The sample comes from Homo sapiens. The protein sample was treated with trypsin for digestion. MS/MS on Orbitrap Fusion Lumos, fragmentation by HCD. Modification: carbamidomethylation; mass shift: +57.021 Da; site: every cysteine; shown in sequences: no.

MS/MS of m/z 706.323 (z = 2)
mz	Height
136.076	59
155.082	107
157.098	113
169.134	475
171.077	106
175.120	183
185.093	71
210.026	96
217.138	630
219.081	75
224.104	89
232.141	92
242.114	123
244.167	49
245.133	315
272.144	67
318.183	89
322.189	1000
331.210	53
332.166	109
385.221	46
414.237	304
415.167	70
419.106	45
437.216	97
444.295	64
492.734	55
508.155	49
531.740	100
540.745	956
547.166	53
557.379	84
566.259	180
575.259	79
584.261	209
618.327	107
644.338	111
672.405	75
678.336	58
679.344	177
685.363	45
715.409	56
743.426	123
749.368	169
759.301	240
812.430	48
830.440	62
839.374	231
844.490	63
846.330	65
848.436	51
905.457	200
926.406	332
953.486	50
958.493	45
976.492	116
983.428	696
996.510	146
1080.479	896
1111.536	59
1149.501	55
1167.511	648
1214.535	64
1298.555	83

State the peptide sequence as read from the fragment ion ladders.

The precursor m/z of 706.323 at charge 2+ translates to a neutral mass of 1410.631 Da.

With water plus a proton (19.018) as the starting point, the y ladder from the C-terminus reads:
y1 175.120: +156.102 = R
y2 322.189: +147.069 = F
y3 437.216: +115.027 = D
y4 566.259: +129.043 = E
y5 679.344: +113.085 = L/I
y6 839.374: +160.030 = C(+57.02)
y7 926.406: +87.032 = S
y8 983.428: +57.022 = G
y9 1080.479: +97.051 = P
y10 1167.511: +87.032 = S
y11 1298.555: +131.044 = M
Last y ion to MH+: 113.08 = L/I

b series | from N-terminus | start H+ (1.007):
b2 245.133: +244.126 = a gap consistent with F + P, or L/I + M
b3 332.166: +87.033 = S

LMSPGSCLEDFR is the matched peptide, and its calculated mass is 1410.627 Da. These steps cannot tell L from I.

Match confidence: 99%
Matched peaks: internal PG at 155.08 | internal SP-CO at 157.10 | y1 at 175.12 | internal SP at 185.09 | a2 at 217.14 | internal MS at 219.08 | internal SPG-H2O at 224.10 | internal SPG at 242.11 | b2 at 245.13 | y2 at 322.19 | b3 at 332.17 | y3 at 437.22 | y9-H2O++ at 531.74 | y9++ at 540.75 | y4 at 566.26 | y10-H2O++ at 575.26 | y10++ at 584.26 | y5 at 679.34 | y6 at 839.37 | y7 at 926.41 | y8 at 983.43 | y9 at 1080.48 | y10-H2O at 1149.50 | y10 at 1167.51 | y11 at 1298.56